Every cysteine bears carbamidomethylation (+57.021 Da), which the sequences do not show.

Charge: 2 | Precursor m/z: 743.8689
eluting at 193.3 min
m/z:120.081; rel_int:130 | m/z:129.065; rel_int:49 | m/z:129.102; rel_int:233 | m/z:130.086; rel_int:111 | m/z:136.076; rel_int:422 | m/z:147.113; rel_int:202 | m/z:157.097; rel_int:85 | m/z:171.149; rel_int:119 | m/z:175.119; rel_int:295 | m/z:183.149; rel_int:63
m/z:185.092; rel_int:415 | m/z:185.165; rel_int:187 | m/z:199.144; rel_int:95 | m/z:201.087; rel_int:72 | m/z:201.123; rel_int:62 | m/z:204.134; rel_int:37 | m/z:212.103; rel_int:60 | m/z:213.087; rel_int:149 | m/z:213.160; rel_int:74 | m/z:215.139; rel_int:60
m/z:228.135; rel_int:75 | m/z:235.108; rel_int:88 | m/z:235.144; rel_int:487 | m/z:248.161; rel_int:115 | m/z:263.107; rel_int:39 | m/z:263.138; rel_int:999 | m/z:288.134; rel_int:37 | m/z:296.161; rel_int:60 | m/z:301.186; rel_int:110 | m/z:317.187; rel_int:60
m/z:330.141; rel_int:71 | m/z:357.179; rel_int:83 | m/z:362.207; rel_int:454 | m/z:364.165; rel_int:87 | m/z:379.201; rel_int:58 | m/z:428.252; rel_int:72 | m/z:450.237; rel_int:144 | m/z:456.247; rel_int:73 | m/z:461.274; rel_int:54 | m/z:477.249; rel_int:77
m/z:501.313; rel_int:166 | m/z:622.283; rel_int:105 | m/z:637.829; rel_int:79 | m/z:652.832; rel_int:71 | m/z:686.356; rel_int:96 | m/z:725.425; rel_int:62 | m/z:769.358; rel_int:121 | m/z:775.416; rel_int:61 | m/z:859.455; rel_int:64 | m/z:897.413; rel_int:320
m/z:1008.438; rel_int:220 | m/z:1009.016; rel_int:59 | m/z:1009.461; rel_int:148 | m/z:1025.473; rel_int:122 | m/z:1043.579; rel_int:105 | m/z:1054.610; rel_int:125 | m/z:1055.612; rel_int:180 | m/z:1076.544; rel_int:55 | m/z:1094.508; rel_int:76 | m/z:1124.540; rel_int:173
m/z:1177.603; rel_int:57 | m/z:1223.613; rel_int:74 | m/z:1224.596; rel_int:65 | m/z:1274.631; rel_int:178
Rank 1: DPPTDSEIEAAITK [very likely]
Molecular formula: C63H103N15O26; Mass error: +2.3 ppm; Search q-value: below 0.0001; From protein: DEK-C domain-containing protein (TRIADDRAFT_57904, B3S228); Position in protein: 232-245; Residues the ladder does not order: D5-I12
Fragment annotation: 129.102: y1-18 | 130.086: y1-17 | 147.113: y1 | 185.092: a2 | 213.087: b2 | 248.161: y2 | 637.829: y12^2 | 686.356: y13^2 | 1076.544: y10 | 1177.603: y11 | 1274.631: y12
Probable second peptide in the scan: VYVVQGAFGDAMTK/2 at m/z 743.37, with 263.138: b2 | 362.207: b3 | 379.201: y3 | 450.237: y4 | 461.274: b4 | 622.283: y6 | 769.358: y7 | 897.413: y9 | 1025.473: y10 | 1124.540: y11 | 1223.613: y12

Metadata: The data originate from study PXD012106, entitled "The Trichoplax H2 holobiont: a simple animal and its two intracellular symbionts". The sample under study is from Trichoplax sp. H2. Sample details: material: whole animals. The protease here was trypsin. Spectra from Q Exactive, fragmentation method HCD.